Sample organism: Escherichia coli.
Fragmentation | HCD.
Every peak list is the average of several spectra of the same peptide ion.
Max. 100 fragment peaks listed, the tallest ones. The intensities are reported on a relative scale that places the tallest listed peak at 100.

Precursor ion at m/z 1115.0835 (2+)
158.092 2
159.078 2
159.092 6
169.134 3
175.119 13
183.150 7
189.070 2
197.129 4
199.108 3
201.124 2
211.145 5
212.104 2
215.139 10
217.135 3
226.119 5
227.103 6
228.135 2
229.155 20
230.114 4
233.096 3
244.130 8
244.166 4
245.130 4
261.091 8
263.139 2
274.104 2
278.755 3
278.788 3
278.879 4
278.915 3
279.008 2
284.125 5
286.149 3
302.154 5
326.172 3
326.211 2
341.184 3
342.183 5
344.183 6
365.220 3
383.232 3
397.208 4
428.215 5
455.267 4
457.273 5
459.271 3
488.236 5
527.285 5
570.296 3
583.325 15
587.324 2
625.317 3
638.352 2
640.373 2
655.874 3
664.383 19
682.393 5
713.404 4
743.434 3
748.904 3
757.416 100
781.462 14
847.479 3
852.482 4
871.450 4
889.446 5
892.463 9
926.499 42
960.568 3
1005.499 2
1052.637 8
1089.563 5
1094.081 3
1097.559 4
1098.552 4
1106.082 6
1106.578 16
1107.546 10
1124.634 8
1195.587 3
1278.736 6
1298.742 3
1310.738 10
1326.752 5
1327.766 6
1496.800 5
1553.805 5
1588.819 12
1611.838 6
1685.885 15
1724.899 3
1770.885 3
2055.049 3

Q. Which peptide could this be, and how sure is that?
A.
  GMLWIDGEPNRLLFQGVQR | 0.99

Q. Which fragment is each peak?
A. 757.416 y13++, 664.383 y11++, 1106.578 precursor-NH3++, 175.119 y1, 1310.738 y11-NH3, 159.092 imm W, 1611.838 y14-NH3, 1106.082 precursor-H2O++, 1327.766 y11, 227.103 int EP, 1496.800 y13-NH3, 302.154 b3, 284.125 int GEP, 488.236 b4, 245.130 int ML, 286.149 y2-NH3, 2055.049 b18, 570.296 y5-NH3, 199.108 int EP-CO, 1724.899 y15-NH3, 960.568 y8, 748.904 y13-NH3++, 655.874 y11-NH3++, 217.135 int ML-CO, 1770.885 b15, 847.479 y7, 459.271 y4, 587.324 y5, 189.070 b2, 212.104 int PN, 228.135 int VQ, 158.092 y1-NH3

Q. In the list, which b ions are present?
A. b2, b3, b4, b15 and b18.

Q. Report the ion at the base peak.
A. The m/z 757.416 peak is y13++, meaning the last 13 residues (GEPNRLLFQGVQR), charge 2+.

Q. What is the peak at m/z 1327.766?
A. m/z 1327.766 = y11; the last 11 residues (PNRLLFQGVQR), charge 1+.

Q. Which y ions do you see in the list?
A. y1, y4, y5, y7, y8, y11 and y13.